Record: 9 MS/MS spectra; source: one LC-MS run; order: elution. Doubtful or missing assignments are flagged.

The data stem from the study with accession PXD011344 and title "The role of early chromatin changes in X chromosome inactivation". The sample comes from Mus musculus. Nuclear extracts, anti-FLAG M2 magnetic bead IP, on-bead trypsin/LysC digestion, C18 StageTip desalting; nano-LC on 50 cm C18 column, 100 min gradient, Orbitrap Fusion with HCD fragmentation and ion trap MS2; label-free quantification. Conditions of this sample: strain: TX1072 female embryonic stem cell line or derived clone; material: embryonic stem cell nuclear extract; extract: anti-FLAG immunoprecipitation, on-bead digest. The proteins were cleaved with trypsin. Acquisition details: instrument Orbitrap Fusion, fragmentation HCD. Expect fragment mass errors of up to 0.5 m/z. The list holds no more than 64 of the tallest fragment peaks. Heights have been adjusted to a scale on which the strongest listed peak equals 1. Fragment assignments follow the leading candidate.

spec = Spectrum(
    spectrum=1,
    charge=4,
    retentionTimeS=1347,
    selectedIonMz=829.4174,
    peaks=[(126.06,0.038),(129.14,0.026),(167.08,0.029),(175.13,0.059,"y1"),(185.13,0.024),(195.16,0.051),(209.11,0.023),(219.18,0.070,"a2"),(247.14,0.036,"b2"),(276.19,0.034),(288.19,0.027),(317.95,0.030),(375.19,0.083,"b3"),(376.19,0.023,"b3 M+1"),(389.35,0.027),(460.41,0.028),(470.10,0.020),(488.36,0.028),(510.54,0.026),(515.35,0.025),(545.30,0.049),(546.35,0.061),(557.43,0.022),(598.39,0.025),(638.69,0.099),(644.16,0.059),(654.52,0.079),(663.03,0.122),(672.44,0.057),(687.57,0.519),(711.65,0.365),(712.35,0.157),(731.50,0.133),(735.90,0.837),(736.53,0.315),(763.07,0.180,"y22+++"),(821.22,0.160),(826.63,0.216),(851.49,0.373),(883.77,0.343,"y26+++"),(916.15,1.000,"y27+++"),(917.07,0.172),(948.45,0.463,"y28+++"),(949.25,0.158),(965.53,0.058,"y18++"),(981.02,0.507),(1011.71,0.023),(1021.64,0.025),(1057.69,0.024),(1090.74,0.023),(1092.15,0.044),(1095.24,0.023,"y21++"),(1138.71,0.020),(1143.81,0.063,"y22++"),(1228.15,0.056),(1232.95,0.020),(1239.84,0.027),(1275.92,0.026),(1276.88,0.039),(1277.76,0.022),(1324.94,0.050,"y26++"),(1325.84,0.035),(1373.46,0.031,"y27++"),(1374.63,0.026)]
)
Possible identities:
1) VFQPPPPPPAPSGDGATEKERGPGGQQPPQHR isolated at M+1 (confidence 0.80)

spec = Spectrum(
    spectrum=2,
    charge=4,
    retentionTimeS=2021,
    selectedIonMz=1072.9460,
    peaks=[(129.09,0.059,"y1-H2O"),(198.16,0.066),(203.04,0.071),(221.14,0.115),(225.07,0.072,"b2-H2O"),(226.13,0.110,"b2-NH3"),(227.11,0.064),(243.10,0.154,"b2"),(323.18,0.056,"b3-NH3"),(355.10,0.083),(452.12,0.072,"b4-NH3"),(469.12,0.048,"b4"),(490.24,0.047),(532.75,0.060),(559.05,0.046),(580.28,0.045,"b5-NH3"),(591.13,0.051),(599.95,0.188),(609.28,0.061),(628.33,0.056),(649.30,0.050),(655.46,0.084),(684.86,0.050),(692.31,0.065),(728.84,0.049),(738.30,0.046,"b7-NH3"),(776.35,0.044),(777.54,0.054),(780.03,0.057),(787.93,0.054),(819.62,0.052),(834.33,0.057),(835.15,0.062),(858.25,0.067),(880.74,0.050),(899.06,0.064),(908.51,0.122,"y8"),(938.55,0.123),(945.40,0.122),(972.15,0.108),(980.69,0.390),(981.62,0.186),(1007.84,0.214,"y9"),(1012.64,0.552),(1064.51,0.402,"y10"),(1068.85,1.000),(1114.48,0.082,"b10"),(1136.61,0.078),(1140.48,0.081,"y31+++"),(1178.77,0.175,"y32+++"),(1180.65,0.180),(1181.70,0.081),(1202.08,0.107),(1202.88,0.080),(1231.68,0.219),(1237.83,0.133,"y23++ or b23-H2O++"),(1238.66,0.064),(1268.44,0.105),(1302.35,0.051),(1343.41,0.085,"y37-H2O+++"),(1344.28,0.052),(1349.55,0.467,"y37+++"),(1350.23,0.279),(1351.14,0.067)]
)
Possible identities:
1) QNPEQSADEDAEKNEEDSEGSSDEDEDEDGVGNTTFLKK isolated at M+1 (confidence 0.90)
Species: Mus musculus

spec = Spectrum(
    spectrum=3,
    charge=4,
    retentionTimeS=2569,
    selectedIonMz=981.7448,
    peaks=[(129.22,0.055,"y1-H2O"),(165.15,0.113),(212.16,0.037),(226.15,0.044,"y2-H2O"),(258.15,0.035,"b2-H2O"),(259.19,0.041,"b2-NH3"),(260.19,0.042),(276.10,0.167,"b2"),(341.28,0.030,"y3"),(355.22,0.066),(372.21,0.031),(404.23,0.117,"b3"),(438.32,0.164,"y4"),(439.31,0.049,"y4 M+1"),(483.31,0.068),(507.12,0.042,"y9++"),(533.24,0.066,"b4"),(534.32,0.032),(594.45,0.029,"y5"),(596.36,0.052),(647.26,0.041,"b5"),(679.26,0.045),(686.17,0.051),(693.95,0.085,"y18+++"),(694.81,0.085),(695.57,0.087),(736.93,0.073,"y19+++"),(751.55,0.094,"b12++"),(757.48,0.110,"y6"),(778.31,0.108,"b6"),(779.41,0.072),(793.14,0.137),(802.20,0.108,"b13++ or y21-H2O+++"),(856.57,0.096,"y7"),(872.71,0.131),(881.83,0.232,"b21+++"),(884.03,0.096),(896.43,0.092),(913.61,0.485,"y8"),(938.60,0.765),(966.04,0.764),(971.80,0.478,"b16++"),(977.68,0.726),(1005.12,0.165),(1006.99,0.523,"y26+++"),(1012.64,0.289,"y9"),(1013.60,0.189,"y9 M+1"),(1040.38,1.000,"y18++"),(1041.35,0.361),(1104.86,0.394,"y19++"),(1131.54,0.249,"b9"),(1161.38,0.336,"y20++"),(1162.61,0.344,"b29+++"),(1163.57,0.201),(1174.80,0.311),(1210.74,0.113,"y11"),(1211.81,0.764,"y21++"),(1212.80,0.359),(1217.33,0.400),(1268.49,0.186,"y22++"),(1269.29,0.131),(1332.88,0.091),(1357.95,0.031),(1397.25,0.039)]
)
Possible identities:
1) M[Oxidation]QQENMKPQEQLTLEPYERDHAVVVGVYRPPPK isolated at M+1 (confidence 0.80)

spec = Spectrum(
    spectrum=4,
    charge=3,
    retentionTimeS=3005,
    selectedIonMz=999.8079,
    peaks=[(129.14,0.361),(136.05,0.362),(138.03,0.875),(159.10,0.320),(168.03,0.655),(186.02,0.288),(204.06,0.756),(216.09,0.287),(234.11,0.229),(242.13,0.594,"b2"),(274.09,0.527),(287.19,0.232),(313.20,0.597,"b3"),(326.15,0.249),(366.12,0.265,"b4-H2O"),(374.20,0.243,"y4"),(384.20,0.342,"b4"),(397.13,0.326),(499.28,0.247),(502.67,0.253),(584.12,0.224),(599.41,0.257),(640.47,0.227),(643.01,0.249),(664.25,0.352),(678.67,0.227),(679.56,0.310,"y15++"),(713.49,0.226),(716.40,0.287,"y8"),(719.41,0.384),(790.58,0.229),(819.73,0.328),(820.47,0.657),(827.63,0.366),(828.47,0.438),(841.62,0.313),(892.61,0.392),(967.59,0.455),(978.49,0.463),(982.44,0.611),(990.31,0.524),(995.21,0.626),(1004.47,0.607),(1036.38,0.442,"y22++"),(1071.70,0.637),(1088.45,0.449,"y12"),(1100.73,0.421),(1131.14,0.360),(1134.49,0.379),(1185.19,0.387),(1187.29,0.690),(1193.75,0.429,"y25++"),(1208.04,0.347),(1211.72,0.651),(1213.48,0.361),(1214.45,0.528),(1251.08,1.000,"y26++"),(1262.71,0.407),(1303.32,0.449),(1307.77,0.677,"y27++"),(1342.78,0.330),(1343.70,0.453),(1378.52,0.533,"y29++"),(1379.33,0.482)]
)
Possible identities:
1) LQAALDNEAGGRPAM[Oxidation]EPGN[Deamidated]GSLDLGGDAAGR (confidence 0.80)
2) LQAALDN[Deamidated]EAGGRPAM[Oxidation]EPGNGSLDLGGDAAGR (confidence 0.05)
Too few site-determining ions to place the modification firmly.
Species: Mus musculus

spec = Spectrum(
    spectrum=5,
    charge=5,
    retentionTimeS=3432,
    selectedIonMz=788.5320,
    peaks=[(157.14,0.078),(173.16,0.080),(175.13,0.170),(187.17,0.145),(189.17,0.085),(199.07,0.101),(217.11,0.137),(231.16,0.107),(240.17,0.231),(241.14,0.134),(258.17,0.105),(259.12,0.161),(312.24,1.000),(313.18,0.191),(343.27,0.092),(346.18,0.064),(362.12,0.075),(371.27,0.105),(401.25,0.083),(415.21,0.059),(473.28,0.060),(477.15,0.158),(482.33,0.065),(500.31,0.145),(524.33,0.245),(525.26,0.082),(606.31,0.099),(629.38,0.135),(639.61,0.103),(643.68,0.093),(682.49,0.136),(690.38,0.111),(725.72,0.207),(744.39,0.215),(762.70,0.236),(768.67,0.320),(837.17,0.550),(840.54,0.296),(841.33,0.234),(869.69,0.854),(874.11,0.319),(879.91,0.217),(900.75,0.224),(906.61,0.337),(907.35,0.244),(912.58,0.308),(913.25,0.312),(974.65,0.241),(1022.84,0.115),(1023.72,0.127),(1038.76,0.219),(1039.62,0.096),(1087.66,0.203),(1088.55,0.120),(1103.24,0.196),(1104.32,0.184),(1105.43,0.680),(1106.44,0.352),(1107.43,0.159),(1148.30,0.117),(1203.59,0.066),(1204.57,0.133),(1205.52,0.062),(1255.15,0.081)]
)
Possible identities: no peptide assigned

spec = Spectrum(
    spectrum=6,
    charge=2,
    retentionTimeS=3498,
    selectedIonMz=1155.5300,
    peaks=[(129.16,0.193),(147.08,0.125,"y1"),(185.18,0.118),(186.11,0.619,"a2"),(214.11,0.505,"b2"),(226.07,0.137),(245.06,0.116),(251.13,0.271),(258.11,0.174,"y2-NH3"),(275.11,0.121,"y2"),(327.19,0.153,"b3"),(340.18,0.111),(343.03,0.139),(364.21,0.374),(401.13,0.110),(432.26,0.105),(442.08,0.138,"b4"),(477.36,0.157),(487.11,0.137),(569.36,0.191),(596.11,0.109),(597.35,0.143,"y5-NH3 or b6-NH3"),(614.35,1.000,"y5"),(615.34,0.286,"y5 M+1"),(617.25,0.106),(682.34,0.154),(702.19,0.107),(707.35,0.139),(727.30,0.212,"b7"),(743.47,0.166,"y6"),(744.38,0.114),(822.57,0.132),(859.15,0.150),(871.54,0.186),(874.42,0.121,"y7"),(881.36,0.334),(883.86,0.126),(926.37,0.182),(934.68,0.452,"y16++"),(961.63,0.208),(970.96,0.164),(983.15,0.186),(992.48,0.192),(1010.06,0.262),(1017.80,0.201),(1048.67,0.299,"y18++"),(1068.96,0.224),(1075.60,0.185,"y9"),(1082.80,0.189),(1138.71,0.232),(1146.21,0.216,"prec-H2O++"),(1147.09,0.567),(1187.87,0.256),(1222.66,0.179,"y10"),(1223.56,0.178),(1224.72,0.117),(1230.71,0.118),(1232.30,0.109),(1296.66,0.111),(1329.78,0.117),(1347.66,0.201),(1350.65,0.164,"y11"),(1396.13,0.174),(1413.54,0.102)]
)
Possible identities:
1) NVIDGDLCEQFNSMEPNKQK isolated at M+1 (confidence 0.98)
Species: Mus musculus

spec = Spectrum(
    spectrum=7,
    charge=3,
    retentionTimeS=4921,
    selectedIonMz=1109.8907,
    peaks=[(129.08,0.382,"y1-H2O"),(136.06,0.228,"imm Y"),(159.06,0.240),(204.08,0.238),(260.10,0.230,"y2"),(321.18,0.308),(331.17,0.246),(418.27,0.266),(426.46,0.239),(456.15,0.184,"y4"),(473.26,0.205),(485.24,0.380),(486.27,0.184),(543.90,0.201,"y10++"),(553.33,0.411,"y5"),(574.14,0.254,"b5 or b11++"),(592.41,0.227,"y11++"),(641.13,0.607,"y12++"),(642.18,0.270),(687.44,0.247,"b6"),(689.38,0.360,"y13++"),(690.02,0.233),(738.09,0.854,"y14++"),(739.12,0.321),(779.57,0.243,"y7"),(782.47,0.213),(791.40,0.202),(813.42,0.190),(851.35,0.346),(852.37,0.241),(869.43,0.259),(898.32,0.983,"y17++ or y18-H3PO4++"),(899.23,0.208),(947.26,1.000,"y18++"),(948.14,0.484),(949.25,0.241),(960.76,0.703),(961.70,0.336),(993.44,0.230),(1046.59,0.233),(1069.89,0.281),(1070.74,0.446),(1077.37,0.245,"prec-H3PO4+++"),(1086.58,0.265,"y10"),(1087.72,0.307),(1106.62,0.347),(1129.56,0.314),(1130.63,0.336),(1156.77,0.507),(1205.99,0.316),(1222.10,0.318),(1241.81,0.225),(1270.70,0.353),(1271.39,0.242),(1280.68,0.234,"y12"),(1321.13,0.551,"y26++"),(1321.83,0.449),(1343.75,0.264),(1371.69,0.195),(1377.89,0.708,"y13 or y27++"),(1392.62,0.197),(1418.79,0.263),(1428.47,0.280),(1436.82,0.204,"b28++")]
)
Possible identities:
1) YSVHSIDTAATSTTPPGS[Phospho]PPPPPPLPEPPVLK (confidence 0.75)

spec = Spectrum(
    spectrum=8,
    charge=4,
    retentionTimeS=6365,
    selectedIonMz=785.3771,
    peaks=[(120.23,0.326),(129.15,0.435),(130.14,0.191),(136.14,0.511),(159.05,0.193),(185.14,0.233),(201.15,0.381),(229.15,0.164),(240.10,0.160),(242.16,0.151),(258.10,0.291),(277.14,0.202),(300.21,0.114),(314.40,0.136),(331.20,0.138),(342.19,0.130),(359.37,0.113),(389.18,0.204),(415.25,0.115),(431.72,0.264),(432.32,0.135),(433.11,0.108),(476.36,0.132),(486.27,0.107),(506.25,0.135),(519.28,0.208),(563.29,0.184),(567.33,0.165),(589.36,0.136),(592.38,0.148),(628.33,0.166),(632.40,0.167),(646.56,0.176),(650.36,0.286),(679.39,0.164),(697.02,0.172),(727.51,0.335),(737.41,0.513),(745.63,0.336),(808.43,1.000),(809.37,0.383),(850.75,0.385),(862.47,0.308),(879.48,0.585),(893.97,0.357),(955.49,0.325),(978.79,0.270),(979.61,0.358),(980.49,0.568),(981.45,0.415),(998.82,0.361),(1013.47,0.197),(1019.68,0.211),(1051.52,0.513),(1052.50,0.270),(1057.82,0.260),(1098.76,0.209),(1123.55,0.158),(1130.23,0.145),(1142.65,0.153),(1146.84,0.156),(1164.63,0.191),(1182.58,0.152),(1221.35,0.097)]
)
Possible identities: unknown

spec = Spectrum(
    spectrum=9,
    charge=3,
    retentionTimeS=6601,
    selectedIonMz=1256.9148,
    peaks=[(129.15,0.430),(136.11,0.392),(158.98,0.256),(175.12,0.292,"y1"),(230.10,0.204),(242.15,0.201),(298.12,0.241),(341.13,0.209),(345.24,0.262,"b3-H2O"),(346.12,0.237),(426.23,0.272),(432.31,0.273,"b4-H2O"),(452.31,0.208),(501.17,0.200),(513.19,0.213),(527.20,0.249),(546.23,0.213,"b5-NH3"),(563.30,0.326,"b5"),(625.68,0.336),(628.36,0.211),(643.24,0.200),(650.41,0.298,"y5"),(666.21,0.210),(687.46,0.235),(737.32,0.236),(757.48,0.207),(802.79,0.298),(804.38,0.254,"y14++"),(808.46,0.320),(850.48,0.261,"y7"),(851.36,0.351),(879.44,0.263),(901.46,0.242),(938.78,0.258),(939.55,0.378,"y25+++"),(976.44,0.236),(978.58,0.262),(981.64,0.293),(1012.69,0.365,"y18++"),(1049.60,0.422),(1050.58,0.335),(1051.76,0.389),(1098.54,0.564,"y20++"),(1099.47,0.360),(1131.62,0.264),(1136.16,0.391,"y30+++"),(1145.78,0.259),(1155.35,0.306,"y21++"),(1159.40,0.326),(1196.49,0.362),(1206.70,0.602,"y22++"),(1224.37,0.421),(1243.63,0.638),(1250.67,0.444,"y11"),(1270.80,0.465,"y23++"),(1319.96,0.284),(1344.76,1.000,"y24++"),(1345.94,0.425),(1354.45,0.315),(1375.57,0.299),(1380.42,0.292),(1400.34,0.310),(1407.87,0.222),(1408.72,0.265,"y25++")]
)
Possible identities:
1) FSQSLQDFQFECIGDAETDDEISIAQ[Deamidated]SLKEFAR (confidence 0.40)